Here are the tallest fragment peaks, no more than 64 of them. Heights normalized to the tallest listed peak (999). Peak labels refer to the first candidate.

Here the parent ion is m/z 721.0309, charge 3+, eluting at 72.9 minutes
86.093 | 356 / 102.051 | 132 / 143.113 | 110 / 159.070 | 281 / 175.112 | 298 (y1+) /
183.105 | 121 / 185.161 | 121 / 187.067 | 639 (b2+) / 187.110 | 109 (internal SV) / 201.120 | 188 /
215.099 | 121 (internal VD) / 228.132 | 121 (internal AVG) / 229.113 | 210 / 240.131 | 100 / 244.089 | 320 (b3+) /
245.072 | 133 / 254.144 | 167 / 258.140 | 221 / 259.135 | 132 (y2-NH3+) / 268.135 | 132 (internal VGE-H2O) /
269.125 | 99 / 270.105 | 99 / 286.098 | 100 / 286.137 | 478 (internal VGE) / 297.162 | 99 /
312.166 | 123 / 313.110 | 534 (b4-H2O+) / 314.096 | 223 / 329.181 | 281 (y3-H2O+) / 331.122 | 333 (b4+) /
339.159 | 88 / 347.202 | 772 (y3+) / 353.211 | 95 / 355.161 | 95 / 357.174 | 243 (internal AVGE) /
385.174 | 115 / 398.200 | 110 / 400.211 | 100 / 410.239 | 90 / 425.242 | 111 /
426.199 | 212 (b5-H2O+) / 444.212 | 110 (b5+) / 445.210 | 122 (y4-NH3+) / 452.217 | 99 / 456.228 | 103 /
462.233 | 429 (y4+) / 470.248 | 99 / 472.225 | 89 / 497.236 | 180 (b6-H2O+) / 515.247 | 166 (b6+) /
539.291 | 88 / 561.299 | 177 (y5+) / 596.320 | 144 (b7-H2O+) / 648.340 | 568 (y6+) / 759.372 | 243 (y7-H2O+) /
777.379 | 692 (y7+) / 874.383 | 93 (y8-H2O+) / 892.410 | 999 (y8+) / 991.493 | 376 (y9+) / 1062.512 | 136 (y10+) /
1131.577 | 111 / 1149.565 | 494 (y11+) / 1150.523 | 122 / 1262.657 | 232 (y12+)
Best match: DAGSIAVGEVISAVDESVDATR
Chance of being right: 0.99
Modifications: none | Monoisotopic mass: 2160.0546 Da | Precursor error: +7.5 ppm | Bond coverage: 16 of 21 | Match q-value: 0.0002

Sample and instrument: The digestion used trypsin.